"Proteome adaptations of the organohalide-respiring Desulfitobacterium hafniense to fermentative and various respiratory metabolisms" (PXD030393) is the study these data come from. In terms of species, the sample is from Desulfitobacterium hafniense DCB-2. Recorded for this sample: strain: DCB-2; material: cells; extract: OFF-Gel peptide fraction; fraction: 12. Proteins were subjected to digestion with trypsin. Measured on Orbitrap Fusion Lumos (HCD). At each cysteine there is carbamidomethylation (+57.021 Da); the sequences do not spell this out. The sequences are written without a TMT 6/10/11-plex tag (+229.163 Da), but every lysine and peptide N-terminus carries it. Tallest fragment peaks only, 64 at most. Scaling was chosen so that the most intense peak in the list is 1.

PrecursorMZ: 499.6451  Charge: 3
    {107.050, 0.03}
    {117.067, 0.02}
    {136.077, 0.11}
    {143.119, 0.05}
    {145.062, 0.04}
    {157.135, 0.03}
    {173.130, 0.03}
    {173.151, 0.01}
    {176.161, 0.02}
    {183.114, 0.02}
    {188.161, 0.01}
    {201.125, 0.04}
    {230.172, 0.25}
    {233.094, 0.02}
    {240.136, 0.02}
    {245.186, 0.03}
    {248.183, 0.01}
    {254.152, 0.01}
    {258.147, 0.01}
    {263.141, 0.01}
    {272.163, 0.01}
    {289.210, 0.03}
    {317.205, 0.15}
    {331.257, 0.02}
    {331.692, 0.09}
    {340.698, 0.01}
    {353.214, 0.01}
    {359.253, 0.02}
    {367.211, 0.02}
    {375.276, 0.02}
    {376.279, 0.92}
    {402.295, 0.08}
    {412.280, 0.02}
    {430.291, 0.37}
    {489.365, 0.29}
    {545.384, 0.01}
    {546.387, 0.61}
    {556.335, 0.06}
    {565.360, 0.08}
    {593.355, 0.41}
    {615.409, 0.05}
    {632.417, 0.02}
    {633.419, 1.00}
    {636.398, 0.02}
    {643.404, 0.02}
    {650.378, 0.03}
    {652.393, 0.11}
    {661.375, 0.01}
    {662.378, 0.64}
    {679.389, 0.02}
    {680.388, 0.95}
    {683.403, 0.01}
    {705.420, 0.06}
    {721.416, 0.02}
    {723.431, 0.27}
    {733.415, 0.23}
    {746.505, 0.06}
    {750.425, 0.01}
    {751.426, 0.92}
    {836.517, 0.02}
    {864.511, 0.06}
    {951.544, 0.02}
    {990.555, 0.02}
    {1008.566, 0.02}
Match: SLYSAISGLK (0.99)
Elemental formula: C63[13C]8H119N13[15N]2O19 | Monoisotopic mass: 1495.9016 Da | Precursor mass error: +7.9 ppm | Cleavages seen: 9 of 9 | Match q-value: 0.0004 | Organism: Desulfitobacterium hafniense | Measured neutral mass: 1495.913 Da | Order taken from the database: none
Annotation: 117.067 [int SG-CO] | 136.077 [immonium Y] | 145.062 [int SG] | 173.130 [int IS-CO] | 183.114 [int IS-H2O] | 201.125 [int IS] | 230.172 [tag ion] | 240.136 [int ISG-H2O] | 245.186 [y2^2+] | 254.152 [int SAI-H2O] | 258.147 [int ISG] | 272.163 [int SAI] | 289.210 [a1] | 317.205 [b1] | 359.253 [y1-NH3] | 376.279 [y1] | 402.295 [a2] | 412.280 [b2-H2O] | 430.291 [b2] | 489.365 [y2] | 546.387 [y3] | 565.360 [a3] | 593.355 [b3] | 615.409 [y4-H2O] | 633.419 [y4] | 652.393 [a4] | 662.378 [b4-H2O] | 680.388 [b4] | 723.431 [a5] | 733.415 [b5-H2O] | 746.505 [y5] | 751.426 [b5] | 836.517 [a6] | 864.511 [b6] | 951.544 [b7] | 990.555 [b8-H2O] | 1008.566 [b8]